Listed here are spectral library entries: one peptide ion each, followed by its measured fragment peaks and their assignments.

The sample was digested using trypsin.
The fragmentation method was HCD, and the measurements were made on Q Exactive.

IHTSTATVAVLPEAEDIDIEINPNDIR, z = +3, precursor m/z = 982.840
227.102 411 internal PE
248.160 109
251.150 170 b2
288.202 999 y2
292.129 313
298.139 351 internal PEA
316.113 100 internal AED
318.144 105
327.129 102 internal PND
352.197 93 b3
363.165 131
397.213 162 b8-H2O(2+)
406.219 94 b8(2+)
411.223 120 internal LPEA
427.181 301 internal PEAE
441.737 214 b9(2+)
446.203 154
498.258 113
517.240 162
524.197 109
542.209 801 internal PEAED
585.287 404
597.297 114 y5-NH3
611.315 153 b6
614.325 945 y5
655.292 294 internal PEAEDI
694.353 209 b7-H2O
698.372 284
711.339 134 y6-NH3
712.361 209 b7
728.367 955 y6
770.319 466
793.419 361 b8-H2O
811.429 394 b8
841.451 659 y7
864.458 156 b9-H2O
882.467 871 b9
883.401 192
928.523 121
963.525 182 b10-H2O
970.494 807 y8
999.558 199
1012.445 106
1076.611 144 b11-H2O
1080.573 197
1083.578 431 y9
1094.620 770 b11
1098.626 110
1137.593 528
1198.605 806 y10
1220.629 151
1284.629 213
1311.689 195 y11
1367.698 188
1426.717 204 y12
1431.697 286
1438.735 121
1502.733 221
1539.780 111
1555.758 141 y13
1603.779 138
1627.800 114
1638.916 140
1852.890 375 y16
Certainty: confident